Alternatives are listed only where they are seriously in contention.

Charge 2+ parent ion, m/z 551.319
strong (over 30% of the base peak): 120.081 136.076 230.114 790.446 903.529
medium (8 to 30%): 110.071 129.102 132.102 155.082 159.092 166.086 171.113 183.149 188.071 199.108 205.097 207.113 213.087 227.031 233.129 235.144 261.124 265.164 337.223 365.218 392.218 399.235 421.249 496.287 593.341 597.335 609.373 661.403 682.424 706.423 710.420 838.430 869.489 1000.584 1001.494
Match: TPIERIPYL
Est. probability: 0.99
PTMs: none
Monoisotopic mass: 1100.6230 Da
Explained intensity: 55%
Bond coverage: 7 of 8
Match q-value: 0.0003
Protein match: AT-rich interactive domain-containing protein 5B (ARID5B, Q14865)
Residues: 337-345
Organism: Homo sapiens
Fragment assignments:
y1: 132.10
Y immonium: 136.08
a2: 171.11
b2: 199.11
internal PY-CO: 233.13
internal PY: 261.12
y3: 392.22
internal IER: 399.24
internal PIER: 496.29
b5: 597.34
internal PIERI: 609.37
y5: 661.40
a6: 682.42
internal PIERIP: 706.42
b6: 710.42
y6: 790.45
y7: 903.53
y8: 1000.58

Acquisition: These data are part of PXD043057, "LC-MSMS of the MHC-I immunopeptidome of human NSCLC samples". Material from Homo sapiens was analysed. Recorded for this sample: material: lung tumor tissue; clinical group: non-small cell lung carcinoma; extract: MHC class I immunoprecipitation (W6/32), eluted peptides. Sample preparation did not include digestion with a protease. These spectra were measured on orbitrap.